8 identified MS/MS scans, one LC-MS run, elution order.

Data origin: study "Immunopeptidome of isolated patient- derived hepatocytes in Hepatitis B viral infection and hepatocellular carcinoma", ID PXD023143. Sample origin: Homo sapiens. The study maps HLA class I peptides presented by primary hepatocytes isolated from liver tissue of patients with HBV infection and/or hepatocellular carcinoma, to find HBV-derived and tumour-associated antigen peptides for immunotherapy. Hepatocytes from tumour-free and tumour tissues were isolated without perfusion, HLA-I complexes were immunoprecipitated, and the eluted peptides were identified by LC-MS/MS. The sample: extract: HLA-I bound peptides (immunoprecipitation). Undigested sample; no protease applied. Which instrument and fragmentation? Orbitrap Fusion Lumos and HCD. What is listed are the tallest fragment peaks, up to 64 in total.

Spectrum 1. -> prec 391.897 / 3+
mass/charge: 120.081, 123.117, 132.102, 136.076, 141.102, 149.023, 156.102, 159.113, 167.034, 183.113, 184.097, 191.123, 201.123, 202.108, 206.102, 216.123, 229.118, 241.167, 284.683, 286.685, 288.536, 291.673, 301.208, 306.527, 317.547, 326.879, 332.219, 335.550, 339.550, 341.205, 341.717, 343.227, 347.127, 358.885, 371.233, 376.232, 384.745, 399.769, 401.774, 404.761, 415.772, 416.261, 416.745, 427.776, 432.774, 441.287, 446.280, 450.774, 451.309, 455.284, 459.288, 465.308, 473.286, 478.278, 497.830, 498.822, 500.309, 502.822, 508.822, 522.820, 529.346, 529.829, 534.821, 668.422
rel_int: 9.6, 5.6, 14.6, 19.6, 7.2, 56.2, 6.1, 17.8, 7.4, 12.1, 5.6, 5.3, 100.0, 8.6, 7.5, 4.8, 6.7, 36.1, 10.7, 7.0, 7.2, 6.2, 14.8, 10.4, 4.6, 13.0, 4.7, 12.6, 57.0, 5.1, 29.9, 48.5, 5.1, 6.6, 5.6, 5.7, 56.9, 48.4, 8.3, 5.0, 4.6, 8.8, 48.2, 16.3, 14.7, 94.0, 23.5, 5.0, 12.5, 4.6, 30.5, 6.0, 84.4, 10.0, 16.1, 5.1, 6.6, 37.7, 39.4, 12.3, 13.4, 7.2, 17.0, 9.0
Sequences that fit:
#1 DLM[Oxidation]LRIQRI [99%]
Mods: oxidation on M3
Ion assignments: y1 132.102 | a2 201.123 | b2 229.118 | y5++ 343.227 | y6++ 399.769 | y3 416.261 | y7-CH4SO++ 441.287 | y7++ 473.286 | y8-CH4SO++ 497.830 | y4 529.346 | y8++ 529.829 | y5-NH3 668.422

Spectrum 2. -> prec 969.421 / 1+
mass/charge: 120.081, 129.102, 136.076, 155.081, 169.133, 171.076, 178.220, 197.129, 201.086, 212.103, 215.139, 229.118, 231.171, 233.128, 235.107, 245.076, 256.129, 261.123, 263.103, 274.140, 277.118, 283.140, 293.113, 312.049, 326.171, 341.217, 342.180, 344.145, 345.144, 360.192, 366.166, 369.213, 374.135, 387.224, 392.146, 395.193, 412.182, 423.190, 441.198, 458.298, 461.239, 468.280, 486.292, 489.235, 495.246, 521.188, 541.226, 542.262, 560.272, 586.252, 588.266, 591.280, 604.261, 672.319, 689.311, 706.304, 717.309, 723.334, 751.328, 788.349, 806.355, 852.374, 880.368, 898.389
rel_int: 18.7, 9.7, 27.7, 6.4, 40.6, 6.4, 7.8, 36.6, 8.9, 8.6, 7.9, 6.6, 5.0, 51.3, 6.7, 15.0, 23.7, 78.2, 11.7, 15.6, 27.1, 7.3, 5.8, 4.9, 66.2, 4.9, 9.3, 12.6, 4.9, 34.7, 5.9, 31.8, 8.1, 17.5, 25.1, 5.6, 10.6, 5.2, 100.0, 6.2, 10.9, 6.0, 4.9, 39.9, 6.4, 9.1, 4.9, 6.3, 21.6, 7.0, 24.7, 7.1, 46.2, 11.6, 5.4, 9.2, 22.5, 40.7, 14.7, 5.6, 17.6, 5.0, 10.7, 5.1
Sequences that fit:
#1 YPVEDFEA [99%]
Mods: none
Ion assignments: imm(F) 120.081 | imm(Y) 136.076 | y2-H2O 201.086 | a2 233.128 | b2 261.123 | int PVE 326.171 | int VED 344.145 | b3 360.192 | y3 366.166 | int EDF-H2O 374.135 | int EDF 392.146 | int PVED 441.198 | a4 461.239 | b4 489.235 | int EDFE 521.188 | b5-H2O 586.252 | int PVEDF 588.266 | b5 604.261 | int PVEDFE 717.309 | a6 723.334 | b6 751.328 | y7-H2O 788.349 | y7 806.355 | a7 852.374 | b7 880.368

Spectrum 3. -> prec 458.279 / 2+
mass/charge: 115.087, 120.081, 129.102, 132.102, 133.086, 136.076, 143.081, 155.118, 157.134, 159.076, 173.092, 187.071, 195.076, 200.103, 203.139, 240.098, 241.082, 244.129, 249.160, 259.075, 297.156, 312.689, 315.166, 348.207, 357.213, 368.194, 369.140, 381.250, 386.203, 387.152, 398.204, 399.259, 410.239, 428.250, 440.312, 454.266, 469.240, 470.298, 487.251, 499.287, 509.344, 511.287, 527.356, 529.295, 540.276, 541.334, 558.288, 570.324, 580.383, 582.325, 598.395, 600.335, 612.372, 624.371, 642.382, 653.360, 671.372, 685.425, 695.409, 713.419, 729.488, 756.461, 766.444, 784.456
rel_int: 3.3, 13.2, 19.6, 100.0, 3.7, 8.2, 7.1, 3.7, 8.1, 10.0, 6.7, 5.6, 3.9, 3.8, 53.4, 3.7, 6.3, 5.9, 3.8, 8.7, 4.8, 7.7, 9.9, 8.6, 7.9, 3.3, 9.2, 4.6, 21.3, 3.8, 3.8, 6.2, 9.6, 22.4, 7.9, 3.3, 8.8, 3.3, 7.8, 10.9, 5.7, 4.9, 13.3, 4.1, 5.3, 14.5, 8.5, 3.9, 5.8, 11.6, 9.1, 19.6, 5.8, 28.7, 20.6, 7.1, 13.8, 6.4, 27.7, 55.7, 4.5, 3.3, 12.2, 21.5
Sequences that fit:
#1 DAKILTAAL [99%]
Mods: none
Ion assignments: int AA-CO 115.087 | y1 132.102 | int AA 143.081 | a2 159.076 | int TA 173.092 | b2 187.071 | y2 203.139 | int TAA 244.129 | b3-H2O 297.156 | b6-H2O++ 312.689 | b3 315.166 | b7-H2O++ 348.207 | b7++ 357.213 | int ILTA 399.259 | b4-H2O 410.239 | b4 428.250 | y5-H2O 470.298 | b5 541.334 | b6-H2O 624.371 | b6 642.382 | a7 685.425 | b7-H2O 695.409 | b7 713.419 | y7 729.488 | a8 756.461 | b8-H2O 766.444 | b8 784.456

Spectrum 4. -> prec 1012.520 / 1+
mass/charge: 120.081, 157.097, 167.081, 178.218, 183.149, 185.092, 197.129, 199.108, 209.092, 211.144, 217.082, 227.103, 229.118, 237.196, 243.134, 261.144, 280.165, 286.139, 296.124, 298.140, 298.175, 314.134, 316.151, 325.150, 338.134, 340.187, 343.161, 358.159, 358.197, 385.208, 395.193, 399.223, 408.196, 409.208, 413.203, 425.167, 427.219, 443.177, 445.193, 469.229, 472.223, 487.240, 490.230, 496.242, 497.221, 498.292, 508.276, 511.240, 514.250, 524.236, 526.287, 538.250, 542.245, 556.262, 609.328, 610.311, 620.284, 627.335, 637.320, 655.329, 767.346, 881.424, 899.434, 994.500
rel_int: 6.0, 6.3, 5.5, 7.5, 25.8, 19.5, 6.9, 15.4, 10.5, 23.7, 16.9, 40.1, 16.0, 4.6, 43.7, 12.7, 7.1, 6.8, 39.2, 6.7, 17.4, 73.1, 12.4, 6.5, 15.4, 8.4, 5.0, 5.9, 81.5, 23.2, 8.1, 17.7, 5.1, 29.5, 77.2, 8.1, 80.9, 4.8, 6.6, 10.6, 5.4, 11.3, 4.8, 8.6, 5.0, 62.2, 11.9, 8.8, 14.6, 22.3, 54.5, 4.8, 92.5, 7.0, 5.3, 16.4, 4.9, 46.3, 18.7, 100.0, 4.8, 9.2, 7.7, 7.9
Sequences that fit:
#1 LPSEVEPEL [99%]
Mods: none
Ion assignments: a2 183.149 | b2 211.144 | y2-H2O 243.134 | y2 261.144 | int PSE-H2O 296.124 | int SEV-H2O 298.140 | b3 298.175 | int PSE 314.134 | int SEV 316.151 | y3-H2O 340.187 | int EVE 358.159 | y3 358.197 | a4 399.223 | b4-H2O 409.208 | int PSEV 413.203 | b4 427.219 | int SEVE 445.193 | y4-H2O 469.229 | y4 487.240 | a5 498.292 | b5-H2O 508.276 | b5 526.287 | int PSEVE 542.245 | a6 627.335 | b6-H2O 637.320 | b6 655.329 | b8 881.424 | y8 899.434 | parent-H2O 994.500

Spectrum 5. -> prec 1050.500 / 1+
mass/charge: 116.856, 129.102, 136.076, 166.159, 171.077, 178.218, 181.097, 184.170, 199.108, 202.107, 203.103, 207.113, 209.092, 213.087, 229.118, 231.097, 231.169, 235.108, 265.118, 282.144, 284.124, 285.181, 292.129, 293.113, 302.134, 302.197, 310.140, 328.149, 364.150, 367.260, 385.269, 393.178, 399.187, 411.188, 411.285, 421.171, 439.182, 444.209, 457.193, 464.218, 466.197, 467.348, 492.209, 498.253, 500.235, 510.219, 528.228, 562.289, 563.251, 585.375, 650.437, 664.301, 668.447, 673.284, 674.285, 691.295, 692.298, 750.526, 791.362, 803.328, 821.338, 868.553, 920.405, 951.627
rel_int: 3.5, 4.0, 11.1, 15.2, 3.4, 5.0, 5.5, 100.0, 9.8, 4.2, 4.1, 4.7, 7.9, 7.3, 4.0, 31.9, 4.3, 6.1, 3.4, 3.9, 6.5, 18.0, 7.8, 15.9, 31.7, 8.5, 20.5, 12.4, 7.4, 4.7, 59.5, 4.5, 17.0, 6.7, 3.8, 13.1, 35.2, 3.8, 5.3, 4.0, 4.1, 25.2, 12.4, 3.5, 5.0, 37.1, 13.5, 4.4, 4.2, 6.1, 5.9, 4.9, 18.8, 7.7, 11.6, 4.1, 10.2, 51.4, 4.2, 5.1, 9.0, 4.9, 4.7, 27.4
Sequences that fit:
#1 EPTEAYEVL [99%]
Mods: none
Ion assignments: imm(Y) 136.076 | a2 199.108 | y2 231.169 | b3 328.149 | b4-H2O 439.182 | b4 457.193 | a5 500.235 | b5-H2O 510.219 | b5 528.228 | b6-H2O 673.284 | b6 691.295

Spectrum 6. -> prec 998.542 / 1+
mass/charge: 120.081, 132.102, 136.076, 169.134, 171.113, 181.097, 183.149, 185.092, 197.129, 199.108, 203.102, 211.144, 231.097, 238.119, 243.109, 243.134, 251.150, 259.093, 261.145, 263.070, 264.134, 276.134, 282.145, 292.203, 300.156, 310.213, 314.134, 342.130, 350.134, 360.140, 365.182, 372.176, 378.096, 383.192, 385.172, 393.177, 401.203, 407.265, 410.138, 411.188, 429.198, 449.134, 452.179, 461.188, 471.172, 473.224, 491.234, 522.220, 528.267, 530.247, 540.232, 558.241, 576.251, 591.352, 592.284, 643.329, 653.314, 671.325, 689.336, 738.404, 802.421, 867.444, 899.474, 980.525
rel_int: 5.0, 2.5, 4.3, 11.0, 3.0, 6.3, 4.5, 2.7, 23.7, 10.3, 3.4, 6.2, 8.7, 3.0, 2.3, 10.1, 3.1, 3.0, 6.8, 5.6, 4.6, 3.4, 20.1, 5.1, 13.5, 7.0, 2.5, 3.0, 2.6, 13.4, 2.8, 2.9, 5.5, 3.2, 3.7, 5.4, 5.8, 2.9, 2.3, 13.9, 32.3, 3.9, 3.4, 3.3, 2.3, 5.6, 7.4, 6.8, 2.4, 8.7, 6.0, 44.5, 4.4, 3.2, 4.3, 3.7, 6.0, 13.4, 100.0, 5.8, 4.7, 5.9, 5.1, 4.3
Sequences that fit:
#1 VPIPTTEEL [99%]
Mods: none
Ion assignments: y1 132.102 | a2 169.134 | b2 197.129 | y2-H2O 243.134 | y2 261.145 | int PTT-H2O 282.145 | int PTT 300.156 | b3 310.213 | int TEE-H2O 342.130 | int TEE 360.140 | y3-H2O 372.176 | b4 407.265 | int PTTE 429.198 | int TTEE 461.188 | y4-H2O 473.224 | y4 491.234 | int PTTEE 558.241 | b6-H2O 591.352 | y5 592.284 | y6-H2O 671.325 | y6 689.336 | b7 738.404 | y7 802.421 | b8 867.444 | y8 899.474 | parent-H2O 980.525

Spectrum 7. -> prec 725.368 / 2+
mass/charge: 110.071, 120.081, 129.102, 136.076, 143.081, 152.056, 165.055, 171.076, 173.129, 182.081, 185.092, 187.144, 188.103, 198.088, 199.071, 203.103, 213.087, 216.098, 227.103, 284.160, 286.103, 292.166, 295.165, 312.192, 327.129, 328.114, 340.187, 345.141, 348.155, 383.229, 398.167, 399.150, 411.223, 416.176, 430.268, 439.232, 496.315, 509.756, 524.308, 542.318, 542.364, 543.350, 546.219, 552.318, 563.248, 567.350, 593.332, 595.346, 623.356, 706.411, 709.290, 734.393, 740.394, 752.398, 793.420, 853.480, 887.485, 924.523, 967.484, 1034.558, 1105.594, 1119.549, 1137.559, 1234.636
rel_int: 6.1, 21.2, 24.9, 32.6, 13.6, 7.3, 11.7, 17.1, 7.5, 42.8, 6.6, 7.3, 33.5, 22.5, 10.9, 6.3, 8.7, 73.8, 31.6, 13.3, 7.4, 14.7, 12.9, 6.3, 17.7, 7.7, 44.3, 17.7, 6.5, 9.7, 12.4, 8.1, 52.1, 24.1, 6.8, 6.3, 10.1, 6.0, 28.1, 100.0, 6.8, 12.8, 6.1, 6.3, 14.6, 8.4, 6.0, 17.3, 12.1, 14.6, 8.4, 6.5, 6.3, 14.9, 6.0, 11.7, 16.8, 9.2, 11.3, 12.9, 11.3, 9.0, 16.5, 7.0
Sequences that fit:
#1 NTEAFYKISTLY [99%]
Mods: none
Ion assignments: imm(F) 120.081 | imm(Y) 136.076 | y1 182.081 | a2 188.103 | b2-H2O 198.088 | b2-NH3 199.071 | b2 216.098 | int YK 292.166 | y2 295.165 | b3-H2O 327.129 | b3-NH3 328.114 | b3 345.141 | int EAF 348.155 | b4-H2O 398.167 | b4-NH3 399.150 | b4 416.176 | int KIST 430.268 | int FYK 439.232 | b5-NH3 546.219 | int FYKI 552.318 | b5 563.248 | y6-H2O 706.411 | y7 887.485 | b8 967.484 | y8 1034.558 | y9 1105.594 | b10-H2O 1137.559 | y10 1234.636

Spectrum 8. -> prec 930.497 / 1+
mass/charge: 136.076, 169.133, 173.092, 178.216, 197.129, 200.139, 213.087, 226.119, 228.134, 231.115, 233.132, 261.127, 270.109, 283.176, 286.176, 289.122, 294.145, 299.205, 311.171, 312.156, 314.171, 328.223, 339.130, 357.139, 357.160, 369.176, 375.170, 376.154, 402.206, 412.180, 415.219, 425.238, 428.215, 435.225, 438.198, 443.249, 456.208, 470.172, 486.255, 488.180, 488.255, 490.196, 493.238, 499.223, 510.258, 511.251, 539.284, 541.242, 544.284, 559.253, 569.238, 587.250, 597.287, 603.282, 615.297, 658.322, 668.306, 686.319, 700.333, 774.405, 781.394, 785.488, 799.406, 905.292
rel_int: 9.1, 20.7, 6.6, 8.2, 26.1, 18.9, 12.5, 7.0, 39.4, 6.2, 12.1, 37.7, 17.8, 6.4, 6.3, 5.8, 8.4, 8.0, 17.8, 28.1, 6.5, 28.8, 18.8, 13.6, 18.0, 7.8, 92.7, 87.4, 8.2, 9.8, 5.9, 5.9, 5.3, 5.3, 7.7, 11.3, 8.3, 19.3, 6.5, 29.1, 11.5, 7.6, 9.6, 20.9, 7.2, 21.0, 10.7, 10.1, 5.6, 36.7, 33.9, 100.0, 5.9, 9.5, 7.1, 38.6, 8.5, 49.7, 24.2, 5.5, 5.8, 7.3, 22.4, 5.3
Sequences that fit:
#1 NIM[Oxidation]IDPVL [98%]
Mods: oxidation on M3
Ion assignments: a2 200.139 | b2 228.134 | b3-CH4SO 311.171 | y3 328.223 | b3 375.170 | int M[Oxidation]ID 376.154 | y4-H2O 425.238 | y4 443.249 | b4 488.255 | b5-CH4SO 539.284 | b5 603.282 | b6 700.333 | b7-H2O 781.394 | b7 799.406
Looks chimeric with: VPDGSMVIL, charge 1, m/z 930.50; its peaks: b2 197.129 | b3 312.156 | b4 369.176 | b5 456.208 | b6 587.250 | b7 686.319